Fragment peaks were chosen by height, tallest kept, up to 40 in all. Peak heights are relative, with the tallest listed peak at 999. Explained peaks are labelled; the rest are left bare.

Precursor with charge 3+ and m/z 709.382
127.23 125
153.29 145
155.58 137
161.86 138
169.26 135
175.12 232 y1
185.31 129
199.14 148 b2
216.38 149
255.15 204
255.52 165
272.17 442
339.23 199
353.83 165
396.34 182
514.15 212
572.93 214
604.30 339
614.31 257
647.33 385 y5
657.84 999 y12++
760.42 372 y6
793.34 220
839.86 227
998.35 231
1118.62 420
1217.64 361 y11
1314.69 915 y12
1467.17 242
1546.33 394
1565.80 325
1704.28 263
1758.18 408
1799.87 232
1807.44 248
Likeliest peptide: VVGGDISAIPGLSEAIEETIR
Estimated probability: 0.90
Molecular formula: C92H156N24O33 | Intensity explained: 34% | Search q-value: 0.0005 | Neutral mass: 2125.124 Da | Order taken from the database: G3-I9, G11-A15, E17-I20

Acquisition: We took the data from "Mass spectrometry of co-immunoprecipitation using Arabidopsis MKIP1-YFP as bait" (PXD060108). The sample is from Arabidopsis thaliana. Recorded for this sample: strain: Col-0; extract: anti-YFP co-immunoprecipitate. For digestion, trypsin was used. The mass spectrometer was Q Exactive. Fragments with a clear isotope pattern were recalculated as singly charged ions.